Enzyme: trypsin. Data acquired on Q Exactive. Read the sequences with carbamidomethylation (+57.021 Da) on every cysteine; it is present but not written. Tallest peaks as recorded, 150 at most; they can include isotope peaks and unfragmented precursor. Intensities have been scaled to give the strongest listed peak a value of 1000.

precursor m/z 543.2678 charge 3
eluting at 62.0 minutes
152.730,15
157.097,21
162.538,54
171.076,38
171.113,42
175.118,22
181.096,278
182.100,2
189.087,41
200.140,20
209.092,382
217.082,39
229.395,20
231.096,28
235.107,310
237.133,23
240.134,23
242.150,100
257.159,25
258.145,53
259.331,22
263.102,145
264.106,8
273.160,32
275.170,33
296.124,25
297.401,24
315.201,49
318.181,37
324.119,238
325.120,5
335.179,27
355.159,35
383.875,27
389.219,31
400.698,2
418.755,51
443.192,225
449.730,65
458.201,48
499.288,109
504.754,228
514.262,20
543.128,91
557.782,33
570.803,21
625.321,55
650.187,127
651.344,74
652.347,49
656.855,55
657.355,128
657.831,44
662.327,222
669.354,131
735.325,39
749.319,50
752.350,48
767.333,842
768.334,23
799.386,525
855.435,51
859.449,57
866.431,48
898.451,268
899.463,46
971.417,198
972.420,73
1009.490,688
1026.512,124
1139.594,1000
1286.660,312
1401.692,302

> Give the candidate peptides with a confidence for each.
#1 EPDFLQVHNCIQK (99%)

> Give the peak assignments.
275.170: y2, 662.327: y5, 799.386: y6, 898.451: y7, 449.730: y7 2+, 1026.512: y8, 1139.594: y9, 1286.660: y10, 1401.692: y11, 257.159: y2-H2O, 258.145: y2-NH3, 1009.490: y8-NH3, 209.092: b2-H2O, 324.119: b3-H2O, 235.107: int. DF-CO, 237.133: int. VH, 242.150: int. LQ, 263.102: int. DF, 389.219: int. FLQ, 264.106: int. DF M+1, 325.120: b3-H2O M+1

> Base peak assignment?
For m/z 1139.594, the assignment is y9: the last 9 residues (LQVHNCIQK), charge 1+.

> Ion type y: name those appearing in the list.
y2, y5, y6, y7, y8, y9, y10 and y11.

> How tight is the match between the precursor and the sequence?
The error is -0.5 ppm relative to the theoretical m/z of 543.2681.

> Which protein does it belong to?
Voltage-dependent calcium channel gamma-2 subunit (LOC113095180, A0A6P6P786, Carassius auratus), residues 299 to 311; it is shared, with other genes numbering 1.